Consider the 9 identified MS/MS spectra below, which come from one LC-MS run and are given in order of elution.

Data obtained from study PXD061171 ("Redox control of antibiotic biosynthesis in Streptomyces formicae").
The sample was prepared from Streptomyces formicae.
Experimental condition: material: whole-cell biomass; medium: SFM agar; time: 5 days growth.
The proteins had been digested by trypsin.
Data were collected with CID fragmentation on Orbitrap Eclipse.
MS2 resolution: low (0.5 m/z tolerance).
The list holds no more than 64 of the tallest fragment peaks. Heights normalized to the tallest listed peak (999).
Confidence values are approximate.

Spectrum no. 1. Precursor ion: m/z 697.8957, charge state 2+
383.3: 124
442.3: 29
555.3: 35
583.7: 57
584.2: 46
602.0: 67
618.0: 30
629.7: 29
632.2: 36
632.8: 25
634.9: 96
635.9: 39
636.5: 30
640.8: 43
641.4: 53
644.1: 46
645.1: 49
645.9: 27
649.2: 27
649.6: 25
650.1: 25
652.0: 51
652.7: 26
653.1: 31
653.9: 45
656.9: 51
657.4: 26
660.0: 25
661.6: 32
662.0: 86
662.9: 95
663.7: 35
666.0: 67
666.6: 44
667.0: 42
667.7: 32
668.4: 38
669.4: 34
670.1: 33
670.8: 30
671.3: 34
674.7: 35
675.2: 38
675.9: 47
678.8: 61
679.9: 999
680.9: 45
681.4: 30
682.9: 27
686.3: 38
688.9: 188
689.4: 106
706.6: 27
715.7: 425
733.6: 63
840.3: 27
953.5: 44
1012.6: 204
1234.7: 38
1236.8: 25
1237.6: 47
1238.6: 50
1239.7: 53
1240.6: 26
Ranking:
- [+304.2071]-HLATVADHAR, probability 0.90
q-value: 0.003
Protein's organism: Streptomyces formicae
Observed mass: 1393.777 Da
Peak annotations: b7 1012.6, precursor-H2O++ 688.9, y3 383.3, y9 953.5, y6 668.4, b2 555.3, b1 442.3, y8 840.3

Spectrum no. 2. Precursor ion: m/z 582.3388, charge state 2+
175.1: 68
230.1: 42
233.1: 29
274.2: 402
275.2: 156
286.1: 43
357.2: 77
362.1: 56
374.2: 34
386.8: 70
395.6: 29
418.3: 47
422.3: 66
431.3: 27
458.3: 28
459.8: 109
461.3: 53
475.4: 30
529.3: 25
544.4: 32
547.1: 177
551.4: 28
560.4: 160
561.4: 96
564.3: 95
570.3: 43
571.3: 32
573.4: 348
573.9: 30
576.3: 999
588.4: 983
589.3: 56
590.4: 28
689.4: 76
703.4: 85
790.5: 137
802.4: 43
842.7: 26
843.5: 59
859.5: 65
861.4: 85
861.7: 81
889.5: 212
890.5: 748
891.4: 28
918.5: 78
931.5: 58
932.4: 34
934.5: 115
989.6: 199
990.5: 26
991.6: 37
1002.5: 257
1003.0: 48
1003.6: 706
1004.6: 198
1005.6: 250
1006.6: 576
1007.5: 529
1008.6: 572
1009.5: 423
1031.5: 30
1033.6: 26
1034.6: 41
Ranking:
- [+304.2071]-GVDLTAGAR, probability 0.99
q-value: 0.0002
Protein's organism: Streptomyces formicae
Observed mass: 1162.663 Da
Peak annotations: b3 576.3, y6 588.4, precursor-H2O++ 573.4, b8 989.6, b5 790.5, y7 703.4, b6 861.4, b7 918.5, y4-NH3 357.2, b4 689.4, y1 175.1, b6-H2O 843.5, b1 362.1, y6 isotope 589.3, b2 461.3, y3-NH3 286.1, y6-H2O 570.3, y8 802.4, y4 374.2, y5 475.4, y5-NH3 458.3, b8 isotope 990.5

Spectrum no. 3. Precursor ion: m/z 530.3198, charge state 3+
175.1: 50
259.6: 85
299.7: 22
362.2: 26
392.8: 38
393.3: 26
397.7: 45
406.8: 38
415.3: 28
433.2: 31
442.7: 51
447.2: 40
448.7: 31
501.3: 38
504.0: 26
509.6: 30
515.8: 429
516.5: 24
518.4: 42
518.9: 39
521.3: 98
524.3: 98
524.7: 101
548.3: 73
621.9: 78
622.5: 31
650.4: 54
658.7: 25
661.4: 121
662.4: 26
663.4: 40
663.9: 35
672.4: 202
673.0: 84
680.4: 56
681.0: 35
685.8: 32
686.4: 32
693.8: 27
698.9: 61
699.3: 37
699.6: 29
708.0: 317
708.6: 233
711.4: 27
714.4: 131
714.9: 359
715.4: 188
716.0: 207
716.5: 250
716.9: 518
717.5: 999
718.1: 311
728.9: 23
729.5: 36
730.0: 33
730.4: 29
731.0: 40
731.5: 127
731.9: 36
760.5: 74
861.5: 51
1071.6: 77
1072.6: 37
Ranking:
- [+304.2071]-GRPLTVLSNTAR, probability 0.99
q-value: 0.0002
Protein's organism: Streptomyces formicae
Observed mass: 1587.938 Da
Peak annotations: b11++ 708.0, b10++ 672.4, y6 661.4, precursor-H2O+++ 524.7, b7++ 521.3, b2++ 259.6, b9++ 621.9, y10 1071.6, y7 760.5, y5 548.3, y8 861.5, y1 175.1, b2 518.4, b2-NH3 501.3, y10 isotope 1072.6, y6 isotope 662.4, b1 362.2

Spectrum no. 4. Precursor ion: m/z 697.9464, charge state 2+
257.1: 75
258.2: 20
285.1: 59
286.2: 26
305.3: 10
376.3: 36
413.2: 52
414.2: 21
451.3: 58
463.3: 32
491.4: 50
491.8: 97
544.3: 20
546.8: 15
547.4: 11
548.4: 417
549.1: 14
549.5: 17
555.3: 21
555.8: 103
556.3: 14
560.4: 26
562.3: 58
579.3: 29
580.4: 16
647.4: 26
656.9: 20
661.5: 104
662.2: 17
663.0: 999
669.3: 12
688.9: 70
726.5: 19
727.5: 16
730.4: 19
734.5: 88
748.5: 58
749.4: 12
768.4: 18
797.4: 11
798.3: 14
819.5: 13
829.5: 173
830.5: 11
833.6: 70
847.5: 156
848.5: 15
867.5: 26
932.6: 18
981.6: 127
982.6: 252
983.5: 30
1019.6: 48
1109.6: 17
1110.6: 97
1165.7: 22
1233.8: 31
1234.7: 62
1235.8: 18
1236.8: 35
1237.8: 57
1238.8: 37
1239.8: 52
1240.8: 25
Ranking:
- [+304.2071]-ASVVSVPK[+304.2071], probability 0.99
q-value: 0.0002
Observed mass: 1393.878 Da
Peak annotations: y2 548.4, b6-H2O 829.5, b6 847.5, b4 661.5, y4 734.5, y5 833.6, b3 562.3, y1 451.3, b5 748.5, y7 1019.6, b1 376.3, b2 463.3, y3 647.4, b6 isotope 848.5, b5 isotope 749.4, b6-H2O isotope 830.5

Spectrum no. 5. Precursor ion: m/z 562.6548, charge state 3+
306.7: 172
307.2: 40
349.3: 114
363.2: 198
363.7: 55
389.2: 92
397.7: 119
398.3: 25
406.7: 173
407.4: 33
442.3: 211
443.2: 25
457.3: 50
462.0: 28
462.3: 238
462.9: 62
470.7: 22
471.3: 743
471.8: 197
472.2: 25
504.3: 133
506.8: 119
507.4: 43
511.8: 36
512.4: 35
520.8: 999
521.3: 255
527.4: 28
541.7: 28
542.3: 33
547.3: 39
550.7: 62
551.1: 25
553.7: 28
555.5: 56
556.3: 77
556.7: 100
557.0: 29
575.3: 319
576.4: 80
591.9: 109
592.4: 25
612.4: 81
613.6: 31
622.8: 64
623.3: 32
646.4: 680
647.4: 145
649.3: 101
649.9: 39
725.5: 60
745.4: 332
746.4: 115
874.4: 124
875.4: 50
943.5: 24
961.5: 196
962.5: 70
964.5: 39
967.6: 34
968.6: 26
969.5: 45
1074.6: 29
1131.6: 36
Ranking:
- [+304.2071]-HIGLSEVAADTIR, probability 0.99
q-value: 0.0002
Protein's organism: Streptomyces formicae
Observed mass: 1684.943 Da
Peak annotations: b7++ 520.8, b6++ 471.3, y6 646.4, y7 745.4, y5 575.3, b6-H2O++ 462.3, b1 442.3, b4++ 363.2, y9 961.5, b5++ 406.7, b3++ 306.7, y6 isotope 647.4, y4 504.3, y8 874.4, y7 isotope 746.4, b9++ 591.9, b10++ 649.3, y3 389.2, b3 612.4, y5 isotope 576.4, b8++ 556.3, y9 isotope 962.5, y12++ 622.8, b4 725.5, b2 555.5, y8 isotope 875.4, y11 1131.6, y10 1074.6, a2 527.4, b1 isotope 443.2, y9-H2O 943.5

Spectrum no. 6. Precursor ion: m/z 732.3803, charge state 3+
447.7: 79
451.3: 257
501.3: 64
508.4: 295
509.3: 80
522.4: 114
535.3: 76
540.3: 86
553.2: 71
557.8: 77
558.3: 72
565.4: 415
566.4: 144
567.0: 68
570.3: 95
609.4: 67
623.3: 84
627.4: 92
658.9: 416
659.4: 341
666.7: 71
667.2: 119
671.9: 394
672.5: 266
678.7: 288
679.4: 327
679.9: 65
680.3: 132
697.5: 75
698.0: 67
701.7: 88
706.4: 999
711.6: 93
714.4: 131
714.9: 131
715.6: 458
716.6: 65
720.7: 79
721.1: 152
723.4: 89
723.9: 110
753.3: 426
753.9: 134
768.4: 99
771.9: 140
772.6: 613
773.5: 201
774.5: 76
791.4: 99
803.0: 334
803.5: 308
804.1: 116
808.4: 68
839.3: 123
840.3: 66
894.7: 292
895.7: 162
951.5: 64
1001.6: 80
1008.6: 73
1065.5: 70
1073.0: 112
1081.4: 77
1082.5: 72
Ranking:
- [+304.2071]-IAVGQIDIGNAATDM[+15.9949]TER, probability 0.90
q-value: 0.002
Protein's organism: Streptomyces formicae
Observed mass: 2194.119 Da
Peak annotations: b11++ 679.4, b12++ 714.9, y7 839.3, y5 667.2, y6 768.4, b4-H2O 627.4, b7 1001.6, y10 1081.4, y7 isotope 840.3

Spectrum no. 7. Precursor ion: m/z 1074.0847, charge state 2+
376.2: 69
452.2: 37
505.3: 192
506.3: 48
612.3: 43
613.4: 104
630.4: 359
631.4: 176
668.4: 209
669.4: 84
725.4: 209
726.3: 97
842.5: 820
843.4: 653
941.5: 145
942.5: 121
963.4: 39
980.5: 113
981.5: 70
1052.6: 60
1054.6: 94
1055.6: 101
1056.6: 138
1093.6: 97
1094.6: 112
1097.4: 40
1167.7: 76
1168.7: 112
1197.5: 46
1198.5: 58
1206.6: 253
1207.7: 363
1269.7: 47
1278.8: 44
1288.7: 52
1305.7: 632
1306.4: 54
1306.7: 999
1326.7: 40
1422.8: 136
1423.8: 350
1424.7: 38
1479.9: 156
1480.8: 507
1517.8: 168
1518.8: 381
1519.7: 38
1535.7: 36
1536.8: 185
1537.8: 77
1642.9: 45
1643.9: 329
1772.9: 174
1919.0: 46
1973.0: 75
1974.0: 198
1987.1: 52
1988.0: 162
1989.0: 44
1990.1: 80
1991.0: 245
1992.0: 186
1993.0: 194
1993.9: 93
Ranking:
- [+304.2071]-AEYGPGTLLVPDQLVDR, probability 0.99
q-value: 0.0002
Protein's organism: Streptomyces formicae
Observed mass: 2146.155 Da
Peak annotations: y7 842.5, b10 1305.7, y5 630.4, b9 1206.6, b4 725.4, b3 668.4, b2 505.3, y5 isotope 631.4, b12 1517.8, y14 1479.9, y8 941.5, y13 1422.8, b7 980.5, y5-NH3 613.4, b4 isotope 726.3, b8 1093.6, y9 1054.6, b3 isotope 669.4, y10 1167.7, b16 1973.0, b7 isotope 981.5, b1 376.2, b10-NH3 1288.7, b2 isotope 506.3, y15 1642.9, y5-H2O 612.3, b7-NH3 963.4

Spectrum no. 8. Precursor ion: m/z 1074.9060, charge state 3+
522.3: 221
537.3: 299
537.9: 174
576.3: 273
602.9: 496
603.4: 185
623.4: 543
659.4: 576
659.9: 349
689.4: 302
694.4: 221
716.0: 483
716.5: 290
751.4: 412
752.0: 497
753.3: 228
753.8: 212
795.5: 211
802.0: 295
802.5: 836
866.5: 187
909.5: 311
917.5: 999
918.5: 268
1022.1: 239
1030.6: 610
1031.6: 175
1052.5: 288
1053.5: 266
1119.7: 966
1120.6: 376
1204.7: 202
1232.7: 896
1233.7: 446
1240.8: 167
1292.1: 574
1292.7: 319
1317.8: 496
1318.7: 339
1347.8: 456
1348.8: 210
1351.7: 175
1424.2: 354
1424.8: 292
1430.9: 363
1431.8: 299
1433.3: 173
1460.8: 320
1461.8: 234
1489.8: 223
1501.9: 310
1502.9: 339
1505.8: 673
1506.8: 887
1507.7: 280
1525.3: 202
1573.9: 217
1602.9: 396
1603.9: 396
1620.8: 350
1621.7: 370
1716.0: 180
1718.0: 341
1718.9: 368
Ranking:
- [+304.2071]-LADGTVTELILATDPNLEGEATATYLAR, probability 0.90
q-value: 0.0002
Protein's organism: Streptomyces formicae
Observed mass: 3221.696 Da
Peak annotations: y14 1505.8, y5 623.4, b10 1317.8, b13 1602.9, b13 isotope 1603.9, y15 isotope 1621.7, b14 isotope 1718.9, b11 1430.9, y15 1620.8, b14 1718.0, b10 isotope 1318.7, b12 isotope 1502.9, b12 1501.9, b11 isotope 1431.8, y15-H2O++ or b13++ 802.0, y10 1052.5, a3 576.3, y14++ 753.3, y4 522.3, y6 694.4, y7 795.5, b27++ 1525.3, b9 1204.7, y8 866.5, b24++ 1351.7

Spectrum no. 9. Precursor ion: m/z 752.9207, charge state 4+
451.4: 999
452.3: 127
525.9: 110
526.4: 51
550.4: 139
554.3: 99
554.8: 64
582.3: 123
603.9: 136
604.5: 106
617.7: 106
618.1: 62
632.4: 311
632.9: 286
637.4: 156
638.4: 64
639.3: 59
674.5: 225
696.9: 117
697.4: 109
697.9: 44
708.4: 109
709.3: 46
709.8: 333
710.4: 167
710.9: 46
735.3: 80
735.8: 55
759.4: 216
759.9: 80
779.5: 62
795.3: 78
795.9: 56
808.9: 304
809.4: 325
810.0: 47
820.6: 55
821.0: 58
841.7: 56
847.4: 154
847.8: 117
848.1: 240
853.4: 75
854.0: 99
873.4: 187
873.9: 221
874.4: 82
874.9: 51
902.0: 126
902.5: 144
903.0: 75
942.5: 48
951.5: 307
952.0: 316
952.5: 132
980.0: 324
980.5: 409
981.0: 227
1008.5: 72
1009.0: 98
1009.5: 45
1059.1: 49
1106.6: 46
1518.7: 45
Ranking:
- [+304.2071]-IEQATEEELAVVEGVGGTIAASVK[+304.2071], probability 0.99
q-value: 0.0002
Protein's organism: Streptomyces formicae
Observed mass: 3007.654 Da
Peak annotations: y1 451.4, b16++ 980.5, b10++ 709.8, b15++ 952.0, y11++ 632.4, b12++ 808.9, b9++ 674.5, b13++ 873.9, b11++ 759.4, y3 637.4, b5 847.4, y2 550.4, y10++ 603.9, y1 isotope 452.3, b14++ 902.0, y12++ 696.9, y8++ 525.9, y4 708.4, y9++ 554.3, y3 isotope 638.4, y5 779.5, y14++ 795.9, b18++ 1059.1, b15-H2O++ 942.5, y4 isotope 709.3, b19-H2O++ 1106.6